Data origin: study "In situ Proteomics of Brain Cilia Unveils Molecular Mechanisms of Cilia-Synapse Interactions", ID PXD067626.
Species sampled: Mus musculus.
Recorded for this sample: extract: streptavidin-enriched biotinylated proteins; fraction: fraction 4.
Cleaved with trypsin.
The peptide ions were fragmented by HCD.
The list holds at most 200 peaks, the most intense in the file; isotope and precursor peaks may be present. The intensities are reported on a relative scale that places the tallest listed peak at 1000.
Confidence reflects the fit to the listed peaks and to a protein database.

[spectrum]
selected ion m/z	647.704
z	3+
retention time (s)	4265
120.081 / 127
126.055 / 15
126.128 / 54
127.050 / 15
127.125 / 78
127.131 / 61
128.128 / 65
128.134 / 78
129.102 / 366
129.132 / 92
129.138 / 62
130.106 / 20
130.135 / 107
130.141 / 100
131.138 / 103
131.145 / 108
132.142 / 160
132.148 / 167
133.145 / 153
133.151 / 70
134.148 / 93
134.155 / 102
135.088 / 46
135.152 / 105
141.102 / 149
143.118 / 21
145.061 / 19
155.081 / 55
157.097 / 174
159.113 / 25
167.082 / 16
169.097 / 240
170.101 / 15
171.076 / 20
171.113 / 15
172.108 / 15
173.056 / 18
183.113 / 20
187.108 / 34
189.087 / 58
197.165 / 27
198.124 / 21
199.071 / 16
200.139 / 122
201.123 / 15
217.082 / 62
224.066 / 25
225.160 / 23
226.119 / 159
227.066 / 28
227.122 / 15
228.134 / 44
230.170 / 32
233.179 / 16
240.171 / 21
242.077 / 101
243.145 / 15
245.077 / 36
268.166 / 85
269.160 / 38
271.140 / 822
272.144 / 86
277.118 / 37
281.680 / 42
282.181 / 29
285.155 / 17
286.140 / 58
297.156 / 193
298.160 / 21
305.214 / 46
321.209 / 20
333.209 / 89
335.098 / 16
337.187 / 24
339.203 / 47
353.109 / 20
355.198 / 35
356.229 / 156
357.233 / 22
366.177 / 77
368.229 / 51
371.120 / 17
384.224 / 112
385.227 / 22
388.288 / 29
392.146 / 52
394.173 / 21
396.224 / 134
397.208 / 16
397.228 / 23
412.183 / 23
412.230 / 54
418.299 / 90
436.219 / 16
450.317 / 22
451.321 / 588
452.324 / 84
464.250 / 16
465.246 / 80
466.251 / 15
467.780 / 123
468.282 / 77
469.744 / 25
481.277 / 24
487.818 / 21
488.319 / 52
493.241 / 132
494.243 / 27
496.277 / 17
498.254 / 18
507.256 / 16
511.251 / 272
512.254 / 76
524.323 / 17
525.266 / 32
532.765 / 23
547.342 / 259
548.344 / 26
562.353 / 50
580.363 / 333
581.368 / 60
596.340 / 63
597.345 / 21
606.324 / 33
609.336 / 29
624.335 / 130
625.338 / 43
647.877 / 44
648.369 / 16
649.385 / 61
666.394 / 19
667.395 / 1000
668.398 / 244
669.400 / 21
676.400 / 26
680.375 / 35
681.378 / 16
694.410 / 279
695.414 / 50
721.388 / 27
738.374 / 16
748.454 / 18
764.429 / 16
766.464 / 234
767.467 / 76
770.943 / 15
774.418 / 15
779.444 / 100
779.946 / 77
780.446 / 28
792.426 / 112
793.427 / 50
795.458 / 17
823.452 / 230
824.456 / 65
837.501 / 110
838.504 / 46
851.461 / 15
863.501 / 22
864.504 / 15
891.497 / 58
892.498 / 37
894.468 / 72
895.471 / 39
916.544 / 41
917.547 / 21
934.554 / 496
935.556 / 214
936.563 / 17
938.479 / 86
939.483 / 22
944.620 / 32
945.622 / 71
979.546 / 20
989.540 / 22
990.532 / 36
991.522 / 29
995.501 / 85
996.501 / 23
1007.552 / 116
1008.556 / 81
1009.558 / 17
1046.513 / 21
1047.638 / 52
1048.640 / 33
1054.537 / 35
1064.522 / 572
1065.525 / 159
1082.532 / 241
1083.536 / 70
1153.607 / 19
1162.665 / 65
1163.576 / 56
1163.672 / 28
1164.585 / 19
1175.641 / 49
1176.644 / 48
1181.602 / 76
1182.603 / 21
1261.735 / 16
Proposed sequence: GVNLPGAAVDLPAVSEK[+304.2071]
Match probability: 99%
Mods: a TMTpro tag on K17; Elemental formula: C80[13C]7H146N20[15N]2O27; Monoisotopic mass: 1940.0903 Da; Explained intensity: 64%; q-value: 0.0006; From protein: Pyruvate kinase PKM (Pkm, P52480)
Ions assigned: 451.321: y1 | 580.363: y2 | 667.395: y3 | 766.464: y4 | 837.501: y5 | 934.554: y6 | 467.780: y6(2+) | 1047.638: y7 | 524.323: y7(2+) | 1162.665: y8 | 1261.735: y9 | 157.097: b2 | 271.140: b3 | 384.224: b4 | 481.277: b5 | 609.336: b7 | 680.375: b8 | 779.444: b9 | 894.468: b10 | 1007.552: b11 | 1175.641: b13 | 562.353: y2-H2O | 281.680: y2-H2O(2+) | 649.385: y3-H2O | 748.454: y4-H2O | 916.544: y6-H2O | 464.250: b5-NH3 | 989.540: b11-H2O | 990.532: b11-NH3 | 243.145: a3 | 356.229: a4 | 141.102: internal PA-CO | 143.118: internal AV-CO | 155.081: internal PG | 159.113: internal VS-CO | 169.097: internal PA | 171.113: internal AV | 187.108: internal VS | 189.087: internal SE-CO | 199.071: internal SE-H2O | 200.139: internal NL-CO | 217.082: internal SE | 226.119: internal PGA | 228.134: internal NL | 268.166: internal LPG | 282.181: internal LPA | 286.140: internal AVD | 297.156: internal PGAA | 339.203: internal LPGA | 355.198: internal PAVS | 396.224: internal PGAAV | 397.208: internal DLPA | 511.251: internal PGAAVD | 305.214: intact tag | 126.128: reporter ion | 127.125: reporter ion | 127.131: reporter ion | 128.128: reporter ion | 128.134: reporter ion | 129.132: reporter ion | 129.138: reporter ion | 130.135: reporter ion | 130.141: reporter ion | 131.138: reporter ion | 131.145: reporter ion | 132.142: reporter ion | 132.148: reporter ion | 133.145: reporter ion | 133.151: reporter ion | 134.148: reporter ion | 134.155: reporter ion | 135.152: reporter ion | 170.101: internal PA M+1 | 227.122: internal PGA M+1 | 272.144: b3 M+1 | 298.160: internal PGAA M+1 | 357.233: a4 M+1 | 385.227: b4 M+1 | 397.228: internal PGAAV M+1 | 452.324: y1 M+1 | 468.282: y6(2+) M+1 | 512.254: internal PGAAVD M+1 | 581.368: y2 M+1 | 668.398: y3 M+1 | 669.400: y3 M+2 | 681.378: b8 M+1 | 767.467: y4 M+1 | 780.446: b9 M+1 | 838.504: y5 M+1 | 895.471: b10 M+1 | 917.547: y6-H2O M+1 | 935.556: y6 M+1 | 936.563: y6 M+2 | 1008.556: b11 M+1 | 1009.558: b11 M+2 | 1048.640: y7 M+1 | 1163.672: y8 M+1 | 1176.644: b13 M+1